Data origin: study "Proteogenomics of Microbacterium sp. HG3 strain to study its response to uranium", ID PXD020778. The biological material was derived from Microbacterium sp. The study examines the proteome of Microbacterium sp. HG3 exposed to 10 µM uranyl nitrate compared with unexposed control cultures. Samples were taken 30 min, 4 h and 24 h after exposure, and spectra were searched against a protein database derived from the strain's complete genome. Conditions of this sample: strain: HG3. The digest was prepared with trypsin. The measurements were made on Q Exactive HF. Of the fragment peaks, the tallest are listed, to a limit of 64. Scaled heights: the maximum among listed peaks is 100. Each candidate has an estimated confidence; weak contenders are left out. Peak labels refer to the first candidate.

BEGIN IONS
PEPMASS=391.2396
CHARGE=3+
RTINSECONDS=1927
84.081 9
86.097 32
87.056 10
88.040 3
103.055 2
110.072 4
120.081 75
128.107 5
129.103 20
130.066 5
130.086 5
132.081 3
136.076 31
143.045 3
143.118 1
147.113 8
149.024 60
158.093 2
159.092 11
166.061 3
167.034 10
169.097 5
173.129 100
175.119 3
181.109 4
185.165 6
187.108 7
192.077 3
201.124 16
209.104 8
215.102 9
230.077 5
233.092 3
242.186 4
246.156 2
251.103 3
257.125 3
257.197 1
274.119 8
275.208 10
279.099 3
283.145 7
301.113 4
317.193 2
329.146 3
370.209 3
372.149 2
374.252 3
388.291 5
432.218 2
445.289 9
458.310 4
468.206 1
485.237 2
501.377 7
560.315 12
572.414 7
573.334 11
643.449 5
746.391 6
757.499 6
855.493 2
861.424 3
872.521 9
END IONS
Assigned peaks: 147.11 is y1; 275.21 is y2; 388.29 is y3; 501.38 is y4; 572.41 is y5; 643.45 is y6; 757.50 is y7; 872.52 is y8; 201.12 is b2; 129.10 is y1-H2O; 130.09 is y1-NH3; 257.20 is y2-H2O; 855.49 is y8-NH3; 173.13 is a2; 257.13 is int NAA; 301.11 is int DNA; 329.15 is int VDN; 370.21 is int NAAL; 372.15 is int DNAA; 84.08 is imm. K-NH3; 86.10 is imm. L/I; 87.06 is imm. N; 88.04 is imm. D
First choice: SLVDNAALIKK - 99%
Precursor error: -0.2 ppm